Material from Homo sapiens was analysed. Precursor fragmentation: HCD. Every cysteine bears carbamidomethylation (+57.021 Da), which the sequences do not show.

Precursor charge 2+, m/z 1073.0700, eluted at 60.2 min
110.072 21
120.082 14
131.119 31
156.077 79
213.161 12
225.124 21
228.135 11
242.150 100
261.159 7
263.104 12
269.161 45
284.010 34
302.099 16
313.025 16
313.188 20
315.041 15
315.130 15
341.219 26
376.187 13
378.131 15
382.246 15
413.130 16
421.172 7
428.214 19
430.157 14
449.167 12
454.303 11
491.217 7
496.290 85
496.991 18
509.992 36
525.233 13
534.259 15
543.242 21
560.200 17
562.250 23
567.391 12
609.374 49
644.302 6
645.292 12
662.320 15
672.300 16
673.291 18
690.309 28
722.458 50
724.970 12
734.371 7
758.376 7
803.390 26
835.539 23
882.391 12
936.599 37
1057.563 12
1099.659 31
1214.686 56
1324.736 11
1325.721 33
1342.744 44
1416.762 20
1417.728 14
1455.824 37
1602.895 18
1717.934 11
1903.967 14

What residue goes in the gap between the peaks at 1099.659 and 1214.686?
The gap is 115.027, which matches aspartate (D), residue mass 115.027.

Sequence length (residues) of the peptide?
18 residues.

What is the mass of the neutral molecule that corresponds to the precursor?
2144.125 Da, i.e. (m/z − 1.00728) × 2.

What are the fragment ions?
110.072  imm. H
120.082  imm. F
156.077  y1+
225.124  b2-NH3+
228.135  int IN
242.150  b2+
261.159  int FL
263.104  int DF
269.161  y2+
302.099  int ADD
313.188  b3+
315.130  int QAD
341.219  int LIN
376.187  int DFL
378.131  int DDF
382.246  y3+
428.214  b4+
430.157  int QADD
449.167  int ADDF
454.303  int LLIN
491.217  int DDFL
496.290  y4+
525.233  b5-H2O+
543.242  b5+
609.374  y5+
662.320  a6+
672.300  b6-H2O+
673.291  b6-NH3+
690.309  b6+
722.458  y6+
803.390  b7+
835.539  y7+
936.599  y8+
1099.659  y9+
1214.686  y10+
1324.736  y11-H2O+
1325.721  y11-NH3+
1342.744  y11+
1455.824  y12+
1602.895  y13+
1717.934  y14+
1903.967  y16+

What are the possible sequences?
LQADDFLQDYTLLINILH - secure, 99%

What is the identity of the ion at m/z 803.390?
m/z 803.390, ion b7+, the first 7 residues (LQADDFL), charge 1+.

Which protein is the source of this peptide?
SUMO-activating enzyme subunit 2 (UBA2, Q9UBT2), residues 517 to 534.

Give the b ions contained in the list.
b2, b3, b4, b5, b6 and b7.

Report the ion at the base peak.
Assignment for m/z 242.150: b2+, i.e. the first 2 residues (LQ), charge 1+.